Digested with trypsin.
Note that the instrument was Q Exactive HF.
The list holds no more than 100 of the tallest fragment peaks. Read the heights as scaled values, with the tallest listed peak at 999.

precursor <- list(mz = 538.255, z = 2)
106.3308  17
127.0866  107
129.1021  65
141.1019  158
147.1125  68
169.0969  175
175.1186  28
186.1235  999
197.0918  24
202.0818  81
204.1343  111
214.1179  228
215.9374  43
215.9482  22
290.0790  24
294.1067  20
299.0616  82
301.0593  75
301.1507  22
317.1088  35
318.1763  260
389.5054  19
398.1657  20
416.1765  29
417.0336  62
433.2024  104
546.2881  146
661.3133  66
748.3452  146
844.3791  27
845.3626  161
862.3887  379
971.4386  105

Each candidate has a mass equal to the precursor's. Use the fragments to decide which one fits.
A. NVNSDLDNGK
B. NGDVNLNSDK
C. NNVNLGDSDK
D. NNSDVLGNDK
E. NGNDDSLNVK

A
b and y ions matched: 9 for A, 1 for B, 2 for C, 3 for D and 1 for E.

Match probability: 99%
Peak annotations: 129.1021 = y1-H2O; 147.1125 = y1; 186.1235 = a2; 197.0918 = b2-NH3; 202.0818 = int(NS); 204.1343 = y2; 214.1179 = b2; 301.1507 = y3-NH3; 317.1088 = int(NSD); 318.1763 = y3; 398.1657 = b4-NH3; 416.1765 = y4-NH3; 433.2024 = y4; 546.2881 = y5; 661.3133 = y6; 748.3452 = y7; 844.3791 = y8-H2O; 845.3626 = y8-NH3; 862.3887 = y8